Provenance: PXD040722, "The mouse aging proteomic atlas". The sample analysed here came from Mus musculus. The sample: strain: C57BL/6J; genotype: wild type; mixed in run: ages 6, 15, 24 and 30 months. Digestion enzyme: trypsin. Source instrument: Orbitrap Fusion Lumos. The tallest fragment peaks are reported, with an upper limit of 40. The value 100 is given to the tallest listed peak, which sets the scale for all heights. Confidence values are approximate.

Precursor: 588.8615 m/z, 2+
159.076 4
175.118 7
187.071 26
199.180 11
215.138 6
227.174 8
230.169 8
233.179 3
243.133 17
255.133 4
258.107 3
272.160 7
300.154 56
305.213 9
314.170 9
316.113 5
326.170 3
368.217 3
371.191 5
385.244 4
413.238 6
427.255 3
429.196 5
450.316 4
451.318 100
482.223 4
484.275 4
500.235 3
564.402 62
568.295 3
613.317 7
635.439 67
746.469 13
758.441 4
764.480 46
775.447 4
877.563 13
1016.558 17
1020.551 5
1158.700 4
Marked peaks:
y1 451.32
y2 564.40
y3 635.44
y4 764.48
y5 877.56
b2 187.07
b3 300.15
b4 413.24
b6 613.32
y4-H2O 746.47
a2 159.08
a3 272.16
a4 385.24
int. LL-CO 199.18
int. EL-CO 215.14
int. LL 227.17
int. EL 243.13
int. LEA 314.17
int. LLEA 427.26
cleaved tag 305.21
ID: GELLEAIK(tmtpro) [99%]
Mods: a TMTpro tag on K8; Theoretical neutral mass: 1175.7086 Da; Error: -0.2 ppm; Cleavages seen: 6 of 7; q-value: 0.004; Neutral mass: 1175.708 Da; Stretches of unproven order: G1-E2